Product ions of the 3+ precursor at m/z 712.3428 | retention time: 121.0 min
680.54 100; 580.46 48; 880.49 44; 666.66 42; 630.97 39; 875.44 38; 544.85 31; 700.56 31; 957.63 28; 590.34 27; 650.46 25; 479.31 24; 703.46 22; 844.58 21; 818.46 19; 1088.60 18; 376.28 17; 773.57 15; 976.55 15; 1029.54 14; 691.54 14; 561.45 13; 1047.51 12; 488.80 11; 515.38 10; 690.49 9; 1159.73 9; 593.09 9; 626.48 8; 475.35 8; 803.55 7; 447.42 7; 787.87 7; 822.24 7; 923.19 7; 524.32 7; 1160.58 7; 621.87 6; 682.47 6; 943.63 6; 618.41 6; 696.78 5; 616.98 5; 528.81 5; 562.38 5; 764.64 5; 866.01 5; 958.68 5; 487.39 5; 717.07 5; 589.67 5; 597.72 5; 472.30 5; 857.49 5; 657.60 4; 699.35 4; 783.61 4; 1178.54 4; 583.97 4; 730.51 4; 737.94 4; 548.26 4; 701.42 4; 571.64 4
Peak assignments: b2+ = 472.30; y4+ = 475.35; b6++ = 479.31; y9++ = 488.80; y10-H2O++ = 515.38; y10++ = 524.32; b7++ = 544.85; b8++ = 580.46; y5+ = 590.34; b9-H2O++ = 621.87; b9++ = 630.97; b10-H2O++ = 650.46; y6+ = 703.46; b11++ = 717.07; b4+ = 730.51; b12++ = 773.57; y7+ = 818.46; b5+ = 844.58; y8-H2O+ = 857.49; y8+ = 875.44; b6+ = 957.63; b6+ isotope = 958.68; y9+ = 976.55; y10-H2O+ = 1029.54; y10+ = 1047.51; b7+ = 1088.60; b8+ = 1159.73; y11+ = 1178.54
Assignment: [TMT6plex]-EIT[Formyl]ENLMATGDLDQDGR, probability 85%
Chemical formula: C84[13C]4H144N23[15N]O35S | Calculated mass: 2134.0051 Da | Error: +0.7 ppm | Cleavages seen: 11 of 16 | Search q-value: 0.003 | Protein match: Plastin-2 (LCP1, P13796) | Location: 52-68 | Protein's organism: Homo sapiens

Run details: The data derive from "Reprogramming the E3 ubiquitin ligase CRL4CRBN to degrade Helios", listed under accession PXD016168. The sample is from Homo sapiens. Sample conditions: run type: fraction series; strain: Jurkat; material: cells; health: T-cell acute lymphoblastic leukemia cell line; time: 4 hours; tmt channels: vehicle (DMSO) x3, ALV1 1 µM, ALV2 1 µM; fraction: 18. Cleaved with trypsin. Spectra from Orbitrap Fusion Lumos, fragmentation method CID. The fragment scans are low resolution (about ±0.5 m/z).